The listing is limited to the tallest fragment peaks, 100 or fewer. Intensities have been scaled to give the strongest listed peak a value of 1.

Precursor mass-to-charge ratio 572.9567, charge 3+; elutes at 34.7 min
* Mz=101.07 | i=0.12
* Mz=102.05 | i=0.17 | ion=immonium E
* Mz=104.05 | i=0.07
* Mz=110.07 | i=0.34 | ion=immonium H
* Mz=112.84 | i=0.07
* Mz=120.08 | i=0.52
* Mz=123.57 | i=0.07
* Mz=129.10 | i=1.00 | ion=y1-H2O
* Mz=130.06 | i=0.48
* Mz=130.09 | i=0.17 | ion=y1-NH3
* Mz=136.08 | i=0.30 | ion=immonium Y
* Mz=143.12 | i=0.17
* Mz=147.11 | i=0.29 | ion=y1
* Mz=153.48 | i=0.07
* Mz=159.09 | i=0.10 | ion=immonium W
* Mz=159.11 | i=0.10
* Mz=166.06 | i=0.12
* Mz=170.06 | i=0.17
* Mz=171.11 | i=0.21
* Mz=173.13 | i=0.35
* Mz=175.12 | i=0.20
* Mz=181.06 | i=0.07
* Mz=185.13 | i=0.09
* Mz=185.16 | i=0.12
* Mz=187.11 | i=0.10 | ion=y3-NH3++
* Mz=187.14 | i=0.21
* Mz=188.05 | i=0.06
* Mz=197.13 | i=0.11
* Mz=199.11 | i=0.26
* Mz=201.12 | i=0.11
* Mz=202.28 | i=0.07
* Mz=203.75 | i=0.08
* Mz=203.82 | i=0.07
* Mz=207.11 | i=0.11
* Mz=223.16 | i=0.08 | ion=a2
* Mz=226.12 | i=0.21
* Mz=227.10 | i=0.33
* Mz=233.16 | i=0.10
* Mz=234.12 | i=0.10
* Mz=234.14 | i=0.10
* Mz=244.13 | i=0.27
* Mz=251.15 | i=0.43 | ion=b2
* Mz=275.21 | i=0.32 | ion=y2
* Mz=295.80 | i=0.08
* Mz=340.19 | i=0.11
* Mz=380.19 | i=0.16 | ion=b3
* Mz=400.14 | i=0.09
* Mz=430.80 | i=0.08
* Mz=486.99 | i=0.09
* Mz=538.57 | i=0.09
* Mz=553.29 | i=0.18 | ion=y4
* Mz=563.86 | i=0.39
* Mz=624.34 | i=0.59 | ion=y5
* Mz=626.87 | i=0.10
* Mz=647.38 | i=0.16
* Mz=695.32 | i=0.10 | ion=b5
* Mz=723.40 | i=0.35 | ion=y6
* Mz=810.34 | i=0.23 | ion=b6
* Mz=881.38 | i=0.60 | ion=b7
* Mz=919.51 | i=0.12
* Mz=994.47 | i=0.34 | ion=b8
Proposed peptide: LHEWEDALVAYDKK (very strong, 99%)
Mods: none
Elemental formula: C79H117N19O24
Theoretical neutral mass: 1715.8519 Da
Explained intensity: 47%
Cleavages seen: 10 of 13
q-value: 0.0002
From protein: Serine/threonine-protein kinase mTOR (MTOR, P42345)
Protein's organism: Homo sapiens
Neutral mass: 1715.848 Da
Order not shown by the fragments: L1-H2, W4-E5, Y11-D12

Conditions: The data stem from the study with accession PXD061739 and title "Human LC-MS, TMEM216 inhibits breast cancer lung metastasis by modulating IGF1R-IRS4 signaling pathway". The origin of the sample is Homo sapiens. The sample: strain: 293FT; material: cells; genotype: Flag-TMEM216 expression; treatment: Flag pull-down, bait TMEM216; extract: anti-Flag affinity eluate, SDS-PAGE gel band. Cleaved with trypsin. Spectra were recorded on Q Exactive using HCD fragmentation.